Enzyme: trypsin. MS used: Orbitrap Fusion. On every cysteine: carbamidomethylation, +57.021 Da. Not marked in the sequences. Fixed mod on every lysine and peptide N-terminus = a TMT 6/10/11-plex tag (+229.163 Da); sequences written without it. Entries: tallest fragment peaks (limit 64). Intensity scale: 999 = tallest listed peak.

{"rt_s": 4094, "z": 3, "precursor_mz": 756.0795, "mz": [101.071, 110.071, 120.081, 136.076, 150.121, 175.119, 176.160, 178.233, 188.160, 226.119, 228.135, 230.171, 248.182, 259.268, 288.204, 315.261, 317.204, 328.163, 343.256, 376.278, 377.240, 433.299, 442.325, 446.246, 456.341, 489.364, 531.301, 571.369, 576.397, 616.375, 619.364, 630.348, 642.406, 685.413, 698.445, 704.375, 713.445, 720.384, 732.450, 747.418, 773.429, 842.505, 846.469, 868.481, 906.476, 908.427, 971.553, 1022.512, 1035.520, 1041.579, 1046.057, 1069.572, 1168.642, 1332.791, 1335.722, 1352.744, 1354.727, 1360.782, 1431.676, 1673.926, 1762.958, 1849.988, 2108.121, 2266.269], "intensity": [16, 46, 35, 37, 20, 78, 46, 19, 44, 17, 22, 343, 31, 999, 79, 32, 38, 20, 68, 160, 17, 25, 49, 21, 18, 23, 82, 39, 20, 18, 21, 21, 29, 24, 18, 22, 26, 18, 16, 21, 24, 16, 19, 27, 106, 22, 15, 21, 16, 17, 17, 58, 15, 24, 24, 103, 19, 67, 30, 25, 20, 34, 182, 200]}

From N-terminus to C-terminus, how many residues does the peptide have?
Length: 16 residues.

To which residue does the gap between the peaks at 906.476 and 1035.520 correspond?
The gap is 129.044, which matches glutamate (E), residue mass 129.043.

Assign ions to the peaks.
120.081	imm(F)
175.119	y1
230.171	whole tag
317.204	b1
531.301	b3
616.375	b7²⁺
747.418	y11²⁺
773.429	b5
846.469	b11²⁺
868.481	y13²⁺
906.476	y8
1035.520	y9
1332.791	a8
1360.782	b8
1673.926	b11-H2O
1762.958	b12
1849.988	b13

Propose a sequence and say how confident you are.
  SVDIETKEPFSASIER (prob. 0.98)

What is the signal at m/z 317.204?
You are looking at b1 at m/z 317.204, which corresponds to the first residue (S), charge 1+.